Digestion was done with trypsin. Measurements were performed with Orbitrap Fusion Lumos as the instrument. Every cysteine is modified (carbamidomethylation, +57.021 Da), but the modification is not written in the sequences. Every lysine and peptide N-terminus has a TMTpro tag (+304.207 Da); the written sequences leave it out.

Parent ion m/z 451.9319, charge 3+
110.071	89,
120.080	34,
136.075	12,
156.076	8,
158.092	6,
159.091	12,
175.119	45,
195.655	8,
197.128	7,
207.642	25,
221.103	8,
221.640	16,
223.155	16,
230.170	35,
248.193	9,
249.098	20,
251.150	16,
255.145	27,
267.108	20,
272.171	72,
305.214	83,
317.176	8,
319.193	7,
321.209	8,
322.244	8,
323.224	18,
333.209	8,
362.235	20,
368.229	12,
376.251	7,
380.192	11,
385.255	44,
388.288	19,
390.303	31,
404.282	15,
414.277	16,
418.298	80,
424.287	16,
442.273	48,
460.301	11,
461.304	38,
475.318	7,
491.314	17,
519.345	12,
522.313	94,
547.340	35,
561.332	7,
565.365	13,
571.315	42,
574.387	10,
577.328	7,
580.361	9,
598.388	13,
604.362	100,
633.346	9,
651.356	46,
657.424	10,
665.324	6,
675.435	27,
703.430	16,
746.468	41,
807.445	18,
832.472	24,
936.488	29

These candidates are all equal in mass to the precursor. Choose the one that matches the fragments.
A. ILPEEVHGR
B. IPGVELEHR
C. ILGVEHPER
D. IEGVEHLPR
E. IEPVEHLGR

Chosen: D (IEGVEHLPR). Matched ions (b and y): 3 for A, 3 for B, 3 for C, 12 for D and 5 for E.

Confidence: 99%
Matched peaks: imm(H) 110.07, y1-NH3 158.09, y1 175.12, int(HL-CO) 223.16, int(EH-H2O) 249.10, int(HL) 251.15, y2-NH3 255.15, int(EH) 267.11, y2 272.17, tag ion 305.21, y5-H2O^2 317.18, y3-NH3 368.23, int(EHL) 380.19, y3 385.26, a1 390.30, b1 418.30, a2 519.35, y4 522.31, b2 547.34, b3 604.36, y5-H2O 633.35, y5 651.36, a4 675.44, b4 703.43, y7 807.45, b5 832.47, y8 936.49